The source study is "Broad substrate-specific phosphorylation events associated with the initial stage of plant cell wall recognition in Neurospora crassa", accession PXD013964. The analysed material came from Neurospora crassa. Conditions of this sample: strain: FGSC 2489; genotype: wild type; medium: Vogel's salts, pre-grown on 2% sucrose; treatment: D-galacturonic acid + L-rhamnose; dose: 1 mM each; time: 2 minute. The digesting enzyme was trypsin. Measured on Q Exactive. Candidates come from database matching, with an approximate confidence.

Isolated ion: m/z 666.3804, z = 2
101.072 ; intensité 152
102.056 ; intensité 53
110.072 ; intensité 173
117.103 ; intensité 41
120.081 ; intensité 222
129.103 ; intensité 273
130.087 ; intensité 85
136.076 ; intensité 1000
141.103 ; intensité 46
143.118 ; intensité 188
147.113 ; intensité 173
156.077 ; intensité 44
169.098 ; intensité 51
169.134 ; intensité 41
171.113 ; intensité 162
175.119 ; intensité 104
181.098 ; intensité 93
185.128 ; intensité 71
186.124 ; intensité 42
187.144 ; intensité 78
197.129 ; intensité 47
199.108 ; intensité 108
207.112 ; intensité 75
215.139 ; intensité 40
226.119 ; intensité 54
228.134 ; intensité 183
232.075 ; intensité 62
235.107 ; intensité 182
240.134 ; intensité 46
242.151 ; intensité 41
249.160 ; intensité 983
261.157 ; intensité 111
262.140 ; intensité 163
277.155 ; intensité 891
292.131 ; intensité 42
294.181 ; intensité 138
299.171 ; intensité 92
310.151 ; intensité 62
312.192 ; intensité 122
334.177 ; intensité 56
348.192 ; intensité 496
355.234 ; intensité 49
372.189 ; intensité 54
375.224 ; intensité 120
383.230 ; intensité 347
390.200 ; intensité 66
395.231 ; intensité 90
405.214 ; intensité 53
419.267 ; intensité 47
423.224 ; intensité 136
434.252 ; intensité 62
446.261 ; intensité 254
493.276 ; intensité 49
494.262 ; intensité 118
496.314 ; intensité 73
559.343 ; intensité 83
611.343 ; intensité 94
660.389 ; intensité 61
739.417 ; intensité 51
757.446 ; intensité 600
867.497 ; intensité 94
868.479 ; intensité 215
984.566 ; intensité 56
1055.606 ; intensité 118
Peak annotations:
147.113,y1 +K
262.140,y2 +D
375.224,y3 +I
446.261,y4 +A
559.343,y5 +I
660.389,y6 +T
757.446,y7 +P
984.566,y9 +VQ
1055.606,y10 +A
277.155,b2 +IY
348.192,b3 +A
129.103,y1-H2O
130.087,y1-NH3
867.497,y8-H2O
434.252,y8-H2O^2
249.160,a2
143.118,AV-CO internal
171.113,AV internal
181.098,PT-H2O internal
185.128,IA internal
187.144,TI-CO internal
197.129,TI-H2O internal
199.108,PT internal
207.112,YA-CO internal
215.139,TI internal
226.119,QP internal
228.134,VQ internal
235.107,YA internal
294.181,PTI-H2O internal
299.171,AVQ internal
312.192,PTI internal
334.177,YAV internal
383.230,PTIA internal
496.314,PTIAI internal
611.343,PTIAID internal
101.072,imm. Q
136.076,imm. Y
Proposed peptide: IYAVQPTIAIDK (prob. 99%)
Molecular formula: C62H102N14O18; Explained intensity: 79%; Cleavages seen: 9 of 11; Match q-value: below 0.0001; From protein: ADP-ribosylation factor 6 (NCU07173, Q1K5W4); Protein positions: 153-164; Protein's organism: Neurospora crassa